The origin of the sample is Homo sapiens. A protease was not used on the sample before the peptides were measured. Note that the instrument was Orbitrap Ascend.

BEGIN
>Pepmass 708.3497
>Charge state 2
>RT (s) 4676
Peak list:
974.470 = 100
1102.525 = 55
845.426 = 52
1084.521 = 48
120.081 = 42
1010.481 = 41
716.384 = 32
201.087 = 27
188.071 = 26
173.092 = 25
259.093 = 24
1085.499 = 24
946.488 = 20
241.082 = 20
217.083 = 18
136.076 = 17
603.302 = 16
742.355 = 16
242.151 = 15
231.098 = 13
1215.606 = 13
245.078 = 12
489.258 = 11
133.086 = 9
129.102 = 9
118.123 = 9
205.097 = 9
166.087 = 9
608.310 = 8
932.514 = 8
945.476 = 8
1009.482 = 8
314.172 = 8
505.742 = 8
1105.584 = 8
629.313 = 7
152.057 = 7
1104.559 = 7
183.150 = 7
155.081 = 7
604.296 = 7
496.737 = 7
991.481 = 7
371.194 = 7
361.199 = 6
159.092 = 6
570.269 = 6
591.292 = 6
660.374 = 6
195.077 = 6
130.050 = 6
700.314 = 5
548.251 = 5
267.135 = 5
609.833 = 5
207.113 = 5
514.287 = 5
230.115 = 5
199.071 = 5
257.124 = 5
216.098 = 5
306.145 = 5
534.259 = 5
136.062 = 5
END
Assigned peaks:
  159.09 imm. W
  173.09 a2
  201.09 b2
  205.10 y1
  231.10 EE-CO internal
  241.08 EE-H2O internal
  242.15 IQ internal
  259.09 EE internal
  314.17 b3
  361.20 y2
  371.19 EIQ internal
  489.26 y3
  603.30 y4
  608.31 y9++
  700.31 b6
  716.38 y5
  845.43 y6
  974.47 y7
  1084.52 y8-H2O
  1085.50 y8-NH3
  1102.53 y8
  1215.61 y9
Top candidate: AEIQEELNQRW (confidence 99%)
Modified residues: none; Elemental formula: C61H94N18O21; Monoisotopic mass: 1414.6841 Da; Precursor mass error: +0.5 ppm; Intensity explained: 56%; Cleavages seen: 9 of 10; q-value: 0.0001; Protein match: Ras association domain-containing protein 10 (RASSF10, A6NK89); Species: Homo sapiens; Observed mass: 1414.685 Da; Residues whose order the peaks leave open: A1-E2